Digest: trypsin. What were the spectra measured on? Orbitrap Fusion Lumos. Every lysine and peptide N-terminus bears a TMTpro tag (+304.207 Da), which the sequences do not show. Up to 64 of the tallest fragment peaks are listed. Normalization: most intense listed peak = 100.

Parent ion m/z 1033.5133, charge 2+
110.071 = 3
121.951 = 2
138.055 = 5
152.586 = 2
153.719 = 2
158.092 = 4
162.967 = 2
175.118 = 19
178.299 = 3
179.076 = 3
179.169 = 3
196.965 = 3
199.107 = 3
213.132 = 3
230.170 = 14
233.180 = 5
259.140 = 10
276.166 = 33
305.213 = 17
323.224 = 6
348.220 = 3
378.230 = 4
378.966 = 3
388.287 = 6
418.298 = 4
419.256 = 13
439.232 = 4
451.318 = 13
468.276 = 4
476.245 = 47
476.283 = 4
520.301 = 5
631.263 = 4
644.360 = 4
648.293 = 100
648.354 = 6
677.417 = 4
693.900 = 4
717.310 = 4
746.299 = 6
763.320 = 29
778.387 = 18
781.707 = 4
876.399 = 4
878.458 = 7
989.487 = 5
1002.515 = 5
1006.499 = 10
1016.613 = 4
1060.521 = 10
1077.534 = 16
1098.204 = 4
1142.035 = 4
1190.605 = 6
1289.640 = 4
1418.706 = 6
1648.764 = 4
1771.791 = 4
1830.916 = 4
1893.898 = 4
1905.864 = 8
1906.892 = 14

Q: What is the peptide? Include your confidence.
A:
1. NTEEVEAILN(+0.98)GDAETR	0.99

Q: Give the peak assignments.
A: 648.29 [y(6)], 476.25 [y(4)], 276.17 [y(2)], 763.32 [y(7)], 175.12 [y(1)], 778.39 [b(4)], 305.21 [intact tag], 1077.53 [b(7)], 419.26 [b(1)], 1006.50 [b(6)], 1060.52 [y(10)], 259.14 [y(2)-NH3], 746.30 [y(7)-NH3], 989.49 [y(9)], 520.30 [b(2)], 158.09 [y(1)-NH3], 876.40 [y(8)], 631.26 [y(6)-NH3]

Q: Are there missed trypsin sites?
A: No, none.

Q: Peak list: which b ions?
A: b1, b2, b4, b6 and b7.

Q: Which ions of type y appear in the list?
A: y1, y2, y4, y6, y7, y8, y9 and y10.

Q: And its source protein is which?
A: Short transient receptor potential channel 6 (Trpc6, Q61143), residues 337 to 352.